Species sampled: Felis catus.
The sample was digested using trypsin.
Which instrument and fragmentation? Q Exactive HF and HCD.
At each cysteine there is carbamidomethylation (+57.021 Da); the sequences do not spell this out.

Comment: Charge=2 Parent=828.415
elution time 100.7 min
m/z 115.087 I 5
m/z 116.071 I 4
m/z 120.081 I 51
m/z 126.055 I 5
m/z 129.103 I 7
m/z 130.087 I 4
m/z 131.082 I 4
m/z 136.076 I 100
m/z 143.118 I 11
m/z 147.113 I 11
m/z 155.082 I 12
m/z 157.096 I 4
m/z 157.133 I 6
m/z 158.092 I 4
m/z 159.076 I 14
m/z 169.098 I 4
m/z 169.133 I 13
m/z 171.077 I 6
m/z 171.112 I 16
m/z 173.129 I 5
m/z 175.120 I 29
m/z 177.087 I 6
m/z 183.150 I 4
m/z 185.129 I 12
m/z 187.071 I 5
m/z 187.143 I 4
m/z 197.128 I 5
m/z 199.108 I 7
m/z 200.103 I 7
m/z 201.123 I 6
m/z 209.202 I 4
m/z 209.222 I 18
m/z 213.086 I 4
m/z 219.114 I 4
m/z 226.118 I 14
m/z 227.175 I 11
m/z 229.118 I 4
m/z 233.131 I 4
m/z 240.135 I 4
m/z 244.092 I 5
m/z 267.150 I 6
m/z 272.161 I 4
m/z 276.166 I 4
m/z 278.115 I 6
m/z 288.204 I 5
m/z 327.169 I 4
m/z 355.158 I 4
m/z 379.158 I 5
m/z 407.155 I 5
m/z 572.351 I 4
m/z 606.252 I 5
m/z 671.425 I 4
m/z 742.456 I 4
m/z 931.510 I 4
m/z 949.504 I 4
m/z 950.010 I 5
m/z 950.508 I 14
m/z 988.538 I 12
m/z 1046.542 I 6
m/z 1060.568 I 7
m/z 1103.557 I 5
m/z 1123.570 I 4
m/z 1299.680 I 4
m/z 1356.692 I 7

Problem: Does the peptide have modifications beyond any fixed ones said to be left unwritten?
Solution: No modification to report.

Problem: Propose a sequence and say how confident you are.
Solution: TPTGPVDWTDQLGLR 99%

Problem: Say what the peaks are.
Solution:
  158.092 y1-NH3
  171.112 a2
  175.120 y1
  199.108 b2
  272.161 a3
  288.204 y2
  988.538 y8
  1103.557 y9
  1299.680 y11
  1356.692 y12

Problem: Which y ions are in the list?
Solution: y1, y2, y8, y9, y11 and y12.